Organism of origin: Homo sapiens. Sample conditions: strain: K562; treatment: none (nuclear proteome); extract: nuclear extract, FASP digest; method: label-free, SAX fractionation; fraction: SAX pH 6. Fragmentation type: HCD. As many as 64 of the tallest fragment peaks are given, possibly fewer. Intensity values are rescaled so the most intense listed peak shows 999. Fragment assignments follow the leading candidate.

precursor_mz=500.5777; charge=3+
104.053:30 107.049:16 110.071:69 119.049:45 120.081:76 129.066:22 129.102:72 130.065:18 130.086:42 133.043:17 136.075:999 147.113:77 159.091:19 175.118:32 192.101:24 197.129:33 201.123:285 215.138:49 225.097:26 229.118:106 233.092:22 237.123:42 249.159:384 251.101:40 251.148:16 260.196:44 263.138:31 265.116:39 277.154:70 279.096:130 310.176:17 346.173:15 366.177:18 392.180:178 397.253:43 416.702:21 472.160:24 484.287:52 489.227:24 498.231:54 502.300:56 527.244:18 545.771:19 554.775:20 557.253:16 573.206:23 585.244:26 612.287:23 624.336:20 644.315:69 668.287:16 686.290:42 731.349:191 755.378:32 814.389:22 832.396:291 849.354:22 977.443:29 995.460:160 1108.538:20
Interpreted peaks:
ion	m/z
imm(Y)	136.075
a2	249.159
y7	832.396
int(DL-CO)	201.123
y6	731.349
b3	392.180
y8	995.460
int(YD)	279.096
int(DL)	229.118
y1	147.113
y1-H2O	129.102
b2	277.154
imm(H)	110.071
y5	644.315
y8²⁺	498.231
y4	484.287
y2	260.196
y3	397.253
y1-NH3	130.086
int(YT-CO)	237.123
int(YD-CO)	251.101
int(YT)	265.116
y8-H2O	977.443
int(SH)	225.097
y8-H2O²⁺	489.227
int(SC[Carbamidomethyl]SH)	472.160
y10²⁺	612.287
y7-H2O	814.389
y7²⁺	416.702
y9²⁺	554.775
y9	1108.538
y9-H2O²⁺	545.771
y6²⁺	366.177
imm(C(cam))	133.043
int(HL)	251.148
Putative IDs:
1. LYDLYTSC[Carbamidomethyl]SHLK, 0.99
Cleavages seen: 10 of 11; Protein: Mediator of RNA polymerase II transcription subunit 12 (MED12, Q93074); Location: 975-986; Protein's organism: Homo sapiens; Order not shown by the fragments: L1-Y2